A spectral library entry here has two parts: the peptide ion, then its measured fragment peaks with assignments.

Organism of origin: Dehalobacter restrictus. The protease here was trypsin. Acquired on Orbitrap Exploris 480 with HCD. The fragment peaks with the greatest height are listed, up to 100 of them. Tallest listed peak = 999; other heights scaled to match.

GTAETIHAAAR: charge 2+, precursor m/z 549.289
525.289 (999) [y5]
739.420 (675) [y7]
638.373 (470) [y6]
388.230 (426) [y4]
212.103 (401) [b3-H2O]
868.463 (328) [y8]
939.499 (299) [y9]
263.149 (268) [y5(2+)]
470.254 (220) [y9(2+)]
141.066 (171) [b2-H2O]
175.119 (167) [y1]
317.193 (160) [y3]
159.076 (158) [b2]
131.081 (149) [a2]
201.087 (146) [int AE]
110.071 (146) [imm(H)]
370.214 (127) [y7(2+)]
302.134 (124) [int TAE]
425.730 (111) [y8-H2O(2+)]
434.736 (110) [y8(2+)]
442.193 (92) [b5-H2O]
540.283 (92) [precursor-H2O(2+)]
167.081 (88)
113.071 (83)
173.092 (77) [int TA]
200.139 (69)
508.263 (69) [y5-NH3]
246.157 (67) [y2]
460.204 (59) [b5]
424.183 (59)
520.777 (58) [y10(2+)]
359.156 (55) [b4]
301.130 (54)
341.146 (52) [b4-H2O]
331.162 (52) [a4]
284.124 (51) [int TAE-H2O]
147.113 (50)
319.690 (48) [y6(2+)]
234.146 (46)
209.103 (46) [int HA]
313.151 (45)
850.457 (44) [y8-H2O]
129.102 (43)
461.248 (43) [y9-H2O(2+)]
452.245 (42)
230.114 (41) [b3]
555.277 (39) [b6-H2O]
321.155 (38)
436.231 (38)
248.161 (35)
851.447 (35)
710.346 (34) [b7]
921.492 (34) [y9-H2O]
184.108 (32)
187.144 (32)
807.446 (30)
509.758 (29)
531.773 (29)
527.285 (29)
552.278 (28)
284.103 (28)
379.202 (28)
145.097 (27) [int TA-CO]
781.385 (27) [b8]
213.087 (27) [int ET-H2O]
231.098 (27) [int ET]
722.397 (27) [y7-NH3]
511.773 (27) [y10-H2O(2+)]
871.445 (26)
130.086 (26)
682.352 (25) [a7]
229.130 (25) [y2-NH3]
537.267 (25)
466.739 (25)
361.208 (24) [y7-H2O(2+)]
731.412 (23)
322.187 (23) [int IHA]
155.081 (23) [int TA-H2O]
352.198 (23) [int TIH]
273.135 (23)
166.061 (23)
694.351 (23)
158.093 (23) [y1-NH3]
112.087 (22) [imm(R-NH3)]
795.411 (22)
721.409 (21) [y7-H2O]
415.182 (21)
623.314 (20)
416.726 (20)
485.284 (20)
136.076 (20)
535.270 (20)
295.140 (19)
507.273 (19)
242.114 (19)
251.151 (19) [int IH]
414.198 (18)
228.134 (17)
524.282 (17)
695.398 (17)
Reliability: near certain, 99%

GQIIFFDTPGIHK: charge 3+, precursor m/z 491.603
186.087 (999) [b2]
120.081 (953) [imm(F)]
551.330 (588) [y5]
169.061 (490) [b2-NH3]
199.181 (465) [int II-CO]
914.473 (387) [y8]
200.140 (322)
284.172 (318) [y2]
1061.541 (318) [y9]
767.404 (313) [y7]
233.165 (310) [int IF-CO]
652.378 (248) [y6]
129.066 (236)
267.150 (236) [int FF-CO]
227.176 (208) [int II]
299.172 (164) [b3]
152.034 (154)
261.160 (137) [int IF]
266.162 (132) [y2-H2O]
147.113 (127) [y1]
141.066 (127)
110.071 (124) [imm(H)]
258.160 (124)
254.150 (117)
159.092 (108)
276.169 (106) [y5(2+)]
129.102 (103) [y1-H2O]
136.076 (100)
473.234 (99)
749.394 (99) [y7-H2O]
410.172 (94) [int FFD]
454.277 (93) [y4]
414.215 (89)
228.135 (85)
405.225 (81) [int PGIH]
358.209 (81)
863.389 (77)
898.463 (75)
896.465 (75) [y8-H2O]
295.145 (73) [int FF]
799.393 (72)
197.128 (72)
263.103 (72) [int FD]
156.077 (70)
423.235 (70)
286.155 (69)
657.320 (68)
620.271 (67)
721.316 (65)
175.119 (63)
158.092 (62) [a2]
796.363 (60)
556.271 (59)
533.318 (57)
1043.529 (55) [y9-H2O]
155.081 (54) [int PG]
183.113 (54)
130.086 (53) [y1-NH3]
457.742 (51) [y8(2+)]
634.365 (51) [y6-H2O]
792.355 (51)
728.358 (50)
513.282 (50)
531.276 (49) [y9(2+)]
845.382 (49)
374.244 (48) [int IIF]
155.118 (46)
157.134 (46)
244.166 (45)
201.124 (44)
377.229 (43)
241.134 (42)
173.092 (41)
962.461 (40)
282.145 (40) [b3-NH3]
600.419 (40)
130.065 (39)
511.220 (39) [int FFDT]
397.256 (38) [y3]
483.828 (35)
171.150 (35)
944.454 (34)
621.294 (34)
514.299 (34)
367.234 (33)
226.156 (32)
141.102 (31)
524.283 (31)
326.693 (31) [y6(2+)]
423.196 (30)
401.218 (30)
143.118 (29)
774.347 (28)
665.325 (28)
199.144 (28)
217.082 (26) [int DT]
713.503 (26)
333.156 (26)
522.770 (26)
781.384 (26)
Reliability: near certain, 99%

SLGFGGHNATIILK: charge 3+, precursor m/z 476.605
173.128 (999) [a2]
147.113 (183) [y1]
260.197 (152) [y2]
614.346 (151) [y12(2+)]
120.081 (142) [imm(F)]
855.410 (138)
201.123 (136) [b2]
129.102 (131) [y1-H2O]
130.086 (103) [y1-NH3]
968.495 (89)
512.300 (85) [y10(2+)]
177.102 (76) [int GF-CO]
742.325 (76)
110.071 (58) [imm(H)]
837.400 (57)
772.492 (57) [y7]
455.279 (49) [y8(2+)]
724.317 (42)
373.281 (41) [y3]
136.076 (38)
428.207 (36)
456.200 (35)
128.107 (34)
585.835 (34) [y11(2+)]
651.316 (32)
205.098 (31) [int GF]
641.279 (30)
242.187 (28) [y2-H2O]
258.145 (27) [b3]
570.242 (26)
221.128 (26)
1023.593 (26) [y10]
252.109 (25) [int HN]
950.482 (24)
827.419 (23)
658.448 (22) [y6]
1081.579 (21)
175.119 (21)
483.789 (21) [y9(2+)]
764.404 (21)
160.079 (20)
459.234 (20)
195.088 (19) [int GH]
725.311 (18)
587.413 (18) [y5]
199.181 (18) [int II-CO]
605.835 (17) [y12-NH3(2+)]
596.827 (15)
520.226 (14)
498.302 (14)
633.311 (14)
1046.558 (14)
414.210 (14)
419.204 (14)
486.366 (13) [y4]
940.497 (13)
227.176 (13) [int II]
437.190 (13)
352.198 (13)
820.373 (13)
167.093 (12) [int GH-CO]
366.152 (12) [int GGHN]
283.111 (12)
143.118 (12) [int LG-CO]
611.385 (12)
155.118 (12)
400.221 (12) [int NATI]
798.391 (11)
861.478 (11)
382.208 (11)
197.128 (11)
147.120 (11)
319.139 (11) [int GFGG]
707.288 (10)
171.113 (10) [int LG]
538.233 (10)
909.559 (10) [y8]
810.391 (10)
811.384 (10)
Reliability: near certain, 99%